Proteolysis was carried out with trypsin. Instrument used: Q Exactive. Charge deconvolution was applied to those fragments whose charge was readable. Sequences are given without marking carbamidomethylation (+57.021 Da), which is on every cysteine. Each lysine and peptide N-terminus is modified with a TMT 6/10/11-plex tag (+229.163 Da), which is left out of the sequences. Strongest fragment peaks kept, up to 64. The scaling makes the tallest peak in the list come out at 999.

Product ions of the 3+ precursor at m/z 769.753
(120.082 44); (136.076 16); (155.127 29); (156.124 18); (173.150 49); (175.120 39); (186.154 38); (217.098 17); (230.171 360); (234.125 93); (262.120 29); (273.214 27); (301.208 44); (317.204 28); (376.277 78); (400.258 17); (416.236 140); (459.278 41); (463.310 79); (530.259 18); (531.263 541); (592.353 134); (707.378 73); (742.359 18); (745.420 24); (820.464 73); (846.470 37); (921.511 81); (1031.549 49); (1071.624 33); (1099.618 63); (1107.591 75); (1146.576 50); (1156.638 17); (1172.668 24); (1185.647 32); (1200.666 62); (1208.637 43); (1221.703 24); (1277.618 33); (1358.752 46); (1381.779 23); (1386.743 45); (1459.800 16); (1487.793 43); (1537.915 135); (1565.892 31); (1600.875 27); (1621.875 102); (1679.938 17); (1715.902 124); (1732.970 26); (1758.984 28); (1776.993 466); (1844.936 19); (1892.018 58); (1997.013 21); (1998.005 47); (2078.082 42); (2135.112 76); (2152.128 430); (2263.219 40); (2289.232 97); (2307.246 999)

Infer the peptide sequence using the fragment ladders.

Precursor m/z 769.753 at 3+ works out to 2306.237 Da neutral mass.

Beginning at water plus a proton (19.018), read the y ions from the C-terminus:
y1 376.277: +357.259 = K(+229.16)
y2 463.310: +87.033 = S
y3 592.353: +129.043 = E
y4 707.378: +115.025 = D
y5 820.464: +113.086 = L/I
y6 921.511: +101.047 = T
y7 1107.591: +186.080 = W
y8 1208.637: +101.046 = T
y9 1565.892: +357.255 = K(+229.16)
y10 1679.938: +114.046 = N
y11 1776.993: +97.055 = P
y12 1892.018: +115.025 = D
The gap from the last y ion to the whole peptide (MH+) is 415.23, which corresponds to a mass that would fit W, or A + D, or E + G, after taking off the terminal +229.16

The b ions, taken from the N-terminus, build up from a proton (1.007):
b1 301.208: +300.201 = A with the terminal +229.16
b2 416.236: +115.028 = D
b3 531.263: +115.027 = D
b5 742.359: +211.096 = a mass that would fit N + P
b6 1099.618: +357.259 = K(+229.16)
b7 1200.666: +101.048 = T
b8 1386.743: +186.077 = W
b9 1487.793: +101.050 = T
b10 1600.875: +113.082 = L/I
b11 1715.902: +115.027 = D
b12 1844.936: +129.034 = E
MH+ - H2O - last b ion: 444.30 = a mass that would fit K(+229.16) + S

Calculated mass 2306.236 Da; matched peptide ADDPNKTWTLDESK. Caveat: nothing in these steps tells L from I.

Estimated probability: 99%
Fragment ions:
2307.246,parent
531.263,b3
1776.993,y11
230.171,whole tag
416.236,b2
592.353,y3
1715.902,b11
921.511,y6
463.310,y2
376.277,y1
1107.591,y7
820.464,y5
707.378,y4
1099.618,b6
1200.666,b7
1892.018,y12
1358.752,a8
1386.743,b8
301.208,b1
1208.637,y8
1487.793,b9
1071.624,a6
1565.892,y9
1758.984,y11-H2O
273.214,a1
1600.875,b10
1172.668,a7
1844.936,b12
742.359,b5
1679.938,y10
1459.800,a9